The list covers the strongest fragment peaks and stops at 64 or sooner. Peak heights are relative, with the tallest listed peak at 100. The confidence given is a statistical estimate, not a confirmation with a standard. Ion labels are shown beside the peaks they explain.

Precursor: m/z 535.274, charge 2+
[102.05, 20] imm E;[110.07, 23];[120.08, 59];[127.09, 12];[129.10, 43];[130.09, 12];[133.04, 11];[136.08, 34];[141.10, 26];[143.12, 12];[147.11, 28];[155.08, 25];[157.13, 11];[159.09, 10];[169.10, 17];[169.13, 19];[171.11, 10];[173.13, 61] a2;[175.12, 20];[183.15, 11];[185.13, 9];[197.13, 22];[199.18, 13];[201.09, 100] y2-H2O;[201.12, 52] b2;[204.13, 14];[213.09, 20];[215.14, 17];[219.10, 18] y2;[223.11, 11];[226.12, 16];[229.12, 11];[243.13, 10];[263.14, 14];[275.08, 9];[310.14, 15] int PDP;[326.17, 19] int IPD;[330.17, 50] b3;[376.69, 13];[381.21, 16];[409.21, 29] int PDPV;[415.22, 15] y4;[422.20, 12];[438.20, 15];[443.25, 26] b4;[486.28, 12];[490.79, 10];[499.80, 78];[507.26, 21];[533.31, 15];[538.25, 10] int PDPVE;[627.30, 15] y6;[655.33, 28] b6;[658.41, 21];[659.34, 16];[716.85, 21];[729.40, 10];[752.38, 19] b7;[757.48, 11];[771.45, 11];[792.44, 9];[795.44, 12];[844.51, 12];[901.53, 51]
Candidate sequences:
- TVEIPDPVEA (0.99)
Formula: C47H76N10O18; Calculated monoisotopic mass: 1068.5339 Da; Matched intensity: 34%; Bond coverage: 6 of 9; Protein match: Protein-glutamine gamma-glutamyltransferase 2 (TGM2, P21980); Taxon: Homo sapiens; Measured neutral mass: 1068.533 Da; Cleavage: one end was not made by the enzyme

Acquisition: Taxonomy: Homo sapiens. The study characterizes the extracellular matrix of primary liver cancers (hepatocellular carcinoma and cholangiocarcinoma) by decellularizing tumor and adjacent liver tissue and profiling the matrix proteome, alongside mechanical testing. Tumor and adjacent non-tumor matrix scaffolds from patients were analyzed by label-free proteomics, some with repeat injections. The enzyme used for digestion was trypsin. Instrument: Orbitrap Fusion Lumos, HCD.